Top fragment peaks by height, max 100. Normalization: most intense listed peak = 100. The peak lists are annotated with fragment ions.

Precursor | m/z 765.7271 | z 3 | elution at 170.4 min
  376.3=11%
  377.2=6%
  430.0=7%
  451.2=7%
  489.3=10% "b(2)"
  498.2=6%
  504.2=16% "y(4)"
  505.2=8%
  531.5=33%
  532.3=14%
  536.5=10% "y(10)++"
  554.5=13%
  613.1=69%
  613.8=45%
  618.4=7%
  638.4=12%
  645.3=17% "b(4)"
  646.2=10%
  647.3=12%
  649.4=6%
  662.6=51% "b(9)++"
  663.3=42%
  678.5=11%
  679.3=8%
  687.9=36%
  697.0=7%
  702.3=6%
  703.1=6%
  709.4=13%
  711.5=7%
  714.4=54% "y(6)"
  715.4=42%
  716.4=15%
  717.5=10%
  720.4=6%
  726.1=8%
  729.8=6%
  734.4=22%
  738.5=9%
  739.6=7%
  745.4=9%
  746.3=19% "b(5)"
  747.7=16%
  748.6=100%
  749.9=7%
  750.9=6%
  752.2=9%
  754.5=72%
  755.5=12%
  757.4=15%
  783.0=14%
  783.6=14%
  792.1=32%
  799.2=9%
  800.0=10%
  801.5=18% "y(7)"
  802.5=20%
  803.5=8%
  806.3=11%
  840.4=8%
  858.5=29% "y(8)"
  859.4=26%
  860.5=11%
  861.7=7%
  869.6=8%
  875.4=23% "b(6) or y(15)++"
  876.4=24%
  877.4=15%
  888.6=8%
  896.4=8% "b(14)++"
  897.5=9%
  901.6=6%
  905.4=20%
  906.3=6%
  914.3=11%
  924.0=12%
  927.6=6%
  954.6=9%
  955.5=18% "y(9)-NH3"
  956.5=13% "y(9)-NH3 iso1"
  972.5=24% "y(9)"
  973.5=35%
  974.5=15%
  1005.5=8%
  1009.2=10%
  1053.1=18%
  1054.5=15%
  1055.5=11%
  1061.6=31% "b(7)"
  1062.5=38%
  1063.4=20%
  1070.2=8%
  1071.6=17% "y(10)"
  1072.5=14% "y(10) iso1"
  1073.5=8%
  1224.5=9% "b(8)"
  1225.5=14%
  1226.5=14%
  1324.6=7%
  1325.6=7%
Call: (+229.16)-QMGVTEWYVNGSPIDTLR, 99%
Calculated monoisotopic mass: 2294.1568 Da
Error: +1.2 ppm
Share of listed intensity explained: 23%
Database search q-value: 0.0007
Observed mass: 2294.159 Da
Order taken from the database: Q1-M2, G3-V4, E6-W7, P13-I14, D15-R18

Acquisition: Organism of origin: Homo sapiens. Recorded for this sample: run type: fraction series; strain: Jurkat; material: cells; health: T-cell acute lymphoblastic leukemia cell line; time: 4 hours; tmt channels: vehicle (DMSO) x3, ALV1 1 µM, ALV2 1 µM; fraction: 5. Proteolysis: trypsin. Instrument = Orbitrap Fusion Lumos; fragmentation = CID. Fragments were measured at unit resolution, so match them within 0.5 m/z.